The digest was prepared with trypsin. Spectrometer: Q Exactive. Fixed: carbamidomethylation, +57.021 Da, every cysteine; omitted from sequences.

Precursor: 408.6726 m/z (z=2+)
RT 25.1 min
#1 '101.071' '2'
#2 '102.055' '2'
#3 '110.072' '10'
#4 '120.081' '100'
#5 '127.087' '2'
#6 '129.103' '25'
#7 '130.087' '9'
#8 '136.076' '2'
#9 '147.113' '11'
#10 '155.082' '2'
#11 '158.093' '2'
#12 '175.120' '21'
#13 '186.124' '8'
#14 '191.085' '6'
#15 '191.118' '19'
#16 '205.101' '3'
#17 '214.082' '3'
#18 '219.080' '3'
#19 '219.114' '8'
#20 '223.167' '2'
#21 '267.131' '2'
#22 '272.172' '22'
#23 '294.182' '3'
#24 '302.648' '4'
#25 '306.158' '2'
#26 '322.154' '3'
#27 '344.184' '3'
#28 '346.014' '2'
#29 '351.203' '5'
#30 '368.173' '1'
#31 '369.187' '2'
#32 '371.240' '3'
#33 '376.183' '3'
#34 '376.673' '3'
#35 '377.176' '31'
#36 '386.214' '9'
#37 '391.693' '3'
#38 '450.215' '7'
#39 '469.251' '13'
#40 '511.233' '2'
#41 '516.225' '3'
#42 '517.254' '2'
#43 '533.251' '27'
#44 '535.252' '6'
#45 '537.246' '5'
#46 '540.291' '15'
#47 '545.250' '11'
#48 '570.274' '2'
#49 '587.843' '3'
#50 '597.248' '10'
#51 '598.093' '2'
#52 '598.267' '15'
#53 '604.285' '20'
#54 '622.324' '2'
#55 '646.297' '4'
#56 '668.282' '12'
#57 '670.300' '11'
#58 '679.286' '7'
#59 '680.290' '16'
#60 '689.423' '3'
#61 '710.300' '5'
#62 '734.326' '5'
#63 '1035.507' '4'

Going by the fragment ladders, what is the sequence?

For precursor m/z 408.6726 and charge 2+: neutral mass 815.331 Da.

y ladder as read from the C-terminus, with water plus a proton (19.018) as the base:
y1 147.113: +128.095 = K
y2 294.182: +147.069 = F
y3 351.203: +57.021 = G
y4 511.233: +160.030 = C(+57.02)
y5 598.267: +87.034 = S
Subtracting the last y ion from MH+: 218.07 = possibly A + M(+15.99), or M + S

From these steps alone: {218.07}SCGFK.

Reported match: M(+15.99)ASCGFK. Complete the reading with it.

M(+15.99)A accounts for the 218.07 gap (calc. 218.073).
Calculated mass 815.331 Da; observed 815.331 Da.

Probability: 99%
Peak identities:
120.08,immonium F
129.10,y1-H2O+
598.27,y5+
147.11,y1+
130.09,y1-NH3+
191.09,a2+
351.20,y3+
294.18,y2+
376.67,parent-CH4SO++
219.08,b2+
155.08,b2-CH4SO+
511.23,y4+